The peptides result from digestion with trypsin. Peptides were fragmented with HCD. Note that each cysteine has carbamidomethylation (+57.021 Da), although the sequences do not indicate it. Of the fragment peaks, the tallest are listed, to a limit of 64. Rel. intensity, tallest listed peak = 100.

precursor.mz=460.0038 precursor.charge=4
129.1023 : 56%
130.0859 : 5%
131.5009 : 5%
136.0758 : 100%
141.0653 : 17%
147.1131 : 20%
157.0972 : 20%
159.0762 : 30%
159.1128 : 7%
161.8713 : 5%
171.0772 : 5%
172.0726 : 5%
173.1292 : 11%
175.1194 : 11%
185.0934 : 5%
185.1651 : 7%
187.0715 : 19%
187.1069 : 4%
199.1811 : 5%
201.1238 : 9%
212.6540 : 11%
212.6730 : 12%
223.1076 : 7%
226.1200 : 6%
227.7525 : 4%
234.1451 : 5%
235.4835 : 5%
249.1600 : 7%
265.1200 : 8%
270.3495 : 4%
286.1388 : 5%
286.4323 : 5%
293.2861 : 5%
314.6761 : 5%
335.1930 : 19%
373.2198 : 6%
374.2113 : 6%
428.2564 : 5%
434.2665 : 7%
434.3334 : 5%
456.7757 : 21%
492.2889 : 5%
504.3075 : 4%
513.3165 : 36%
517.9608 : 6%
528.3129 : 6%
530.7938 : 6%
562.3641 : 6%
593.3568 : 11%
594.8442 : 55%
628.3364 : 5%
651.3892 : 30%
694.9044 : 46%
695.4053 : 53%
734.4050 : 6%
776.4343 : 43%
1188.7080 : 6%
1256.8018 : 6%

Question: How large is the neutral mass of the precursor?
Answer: 1835.986 Da, calculated as (m/z − 1.00728) × 4.

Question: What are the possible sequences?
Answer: VGEYSLYIGRHKVTSK [0.99]

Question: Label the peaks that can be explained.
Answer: {"129.1023": "a2", "130.0859": "y1-NH3", "136.0758": "imm. Y", "147.1131": "y1", "157.0972": "b2", "159.0762": "int(GE-CO)", "173.1292": "int(SL-CO)", "187.0715": "int(GE)", "201.1238": "int(SL)", "234.1451": "y2", "286.1388": "b3", "335.1930": "y3", "428.2564": "y7^2", "434.2665": "y4", "456.7757": "y8^2", "504.3075": "y9-H2O^2", "513.3165": "y9^2", "517.9608": "y13^3", "562.3641": "y5", "594.8442": "y10^2", "651.3892": "y11^2", "694.9044": "y12^2", "695.4053": "y12^2 iso1", "776.4343": "y13^2", "1188.7080": "y10"}

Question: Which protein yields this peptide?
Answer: Serum amyloid P-component (APCS, P02743), residues 87 to 102.

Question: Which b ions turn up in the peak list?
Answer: b2 and b3.